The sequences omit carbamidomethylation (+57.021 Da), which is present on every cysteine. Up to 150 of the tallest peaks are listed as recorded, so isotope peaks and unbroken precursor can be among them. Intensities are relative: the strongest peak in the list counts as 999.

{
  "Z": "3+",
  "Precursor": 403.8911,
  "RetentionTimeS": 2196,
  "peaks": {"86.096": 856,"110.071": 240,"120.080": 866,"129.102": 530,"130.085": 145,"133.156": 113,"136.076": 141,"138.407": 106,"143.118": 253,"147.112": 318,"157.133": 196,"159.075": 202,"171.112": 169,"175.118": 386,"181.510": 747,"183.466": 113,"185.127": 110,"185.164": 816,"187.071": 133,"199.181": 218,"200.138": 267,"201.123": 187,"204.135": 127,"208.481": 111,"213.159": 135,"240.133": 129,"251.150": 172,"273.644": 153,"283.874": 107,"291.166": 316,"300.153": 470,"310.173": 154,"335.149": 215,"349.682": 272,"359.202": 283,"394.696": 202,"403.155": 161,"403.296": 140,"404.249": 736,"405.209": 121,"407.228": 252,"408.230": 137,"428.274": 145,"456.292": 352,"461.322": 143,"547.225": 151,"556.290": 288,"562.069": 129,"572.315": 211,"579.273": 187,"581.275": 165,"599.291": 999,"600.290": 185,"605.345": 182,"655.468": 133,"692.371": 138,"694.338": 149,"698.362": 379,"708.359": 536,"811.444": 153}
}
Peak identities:
86.096  imm(L/I)
110.071  imm(H)
175.118  y1
185.164  a2
213.159  b2
300.153  y5^2
349.682  y6^2
581.275  y5-18
599.291  y5
600.290  y5 13C
698.362  y6
811.444  y7
Best hit: VIGELVGHTER
P(correct): 0.99
Chemical formula: C52H88N16O17
Calculated mass: 1208.6513 Da
Intensity explained: 31%
Cleavages seen: 5 of 10
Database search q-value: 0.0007
From protein: Gem-associated protein 5 (GEMIN5, Q8TEQ6)
Location: 56-66
Observed mass: 1208.651 Da

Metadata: Organism of origin: Homo sapiens. Sample conditions: strain: HEK293T; material: cells; genotype: overexpression of FLAG-tagged LARS; extract: anti-FLAG affinity purification, in-gel digest of LARS band. The proteins underwent trypsin digestion. Measured on Orbitrap Eclipse.